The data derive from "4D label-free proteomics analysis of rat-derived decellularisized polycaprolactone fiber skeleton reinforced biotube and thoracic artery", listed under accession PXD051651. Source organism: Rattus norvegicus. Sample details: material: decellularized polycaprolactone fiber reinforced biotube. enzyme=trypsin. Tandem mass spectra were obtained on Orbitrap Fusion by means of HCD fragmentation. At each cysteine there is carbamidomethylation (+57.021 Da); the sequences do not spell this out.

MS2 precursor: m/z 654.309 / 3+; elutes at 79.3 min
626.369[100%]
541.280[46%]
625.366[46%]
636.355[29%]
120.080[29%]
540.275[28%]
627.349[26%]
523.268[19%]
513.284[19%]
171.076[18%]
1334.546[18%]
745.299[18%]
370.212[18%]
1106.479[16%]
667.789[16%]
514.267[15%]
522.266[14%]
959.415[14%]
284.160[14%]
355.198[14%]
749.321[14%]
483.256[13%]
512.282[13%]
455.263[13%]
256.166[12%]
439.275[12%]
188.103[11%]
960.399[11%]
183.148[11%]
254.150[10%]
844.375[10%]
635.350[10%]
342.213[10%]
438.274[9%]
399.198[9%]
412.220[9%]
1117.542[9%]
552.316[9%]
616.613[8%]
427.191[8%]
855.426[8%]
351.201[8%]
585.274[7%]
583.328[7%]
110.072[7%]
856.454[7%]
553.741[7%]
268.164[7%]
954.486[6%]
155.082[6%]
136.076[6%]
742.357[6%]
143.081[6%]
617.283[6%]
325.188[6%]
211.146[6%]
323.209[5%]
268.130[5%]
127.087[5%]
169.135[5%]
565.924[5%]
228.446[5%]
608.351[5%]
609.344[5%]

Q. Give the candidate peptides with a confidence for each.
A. LPGPVYPMFDVCWHDK
Assignment confidence: 0.99
Alternative assignments: none in contention

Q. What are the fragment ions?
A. 110.072 = imm. H, 120.080 = imm. F, 136.076 = imm. Y, 183.148 = a2, 211.146 = b2, 254.150 = internal-GPV, 268.164 = b3, 351.201 = internal-PGPV, 399.198 = y3, 514.267 = internal-PGPVY, 553.741 = y8^2+, 585.274 = y4, 609.344 = b6-18, 616.613 = y15^3+, 627.349 = b6, 667.789 = y10^2+, 745.299 = y5, 749.321 = y11^2+, 844.375 = y6, 855.426 = b8, 959.415 = y7, 1106.479 = y8, 1117.542 = b10, 1334.546 = y10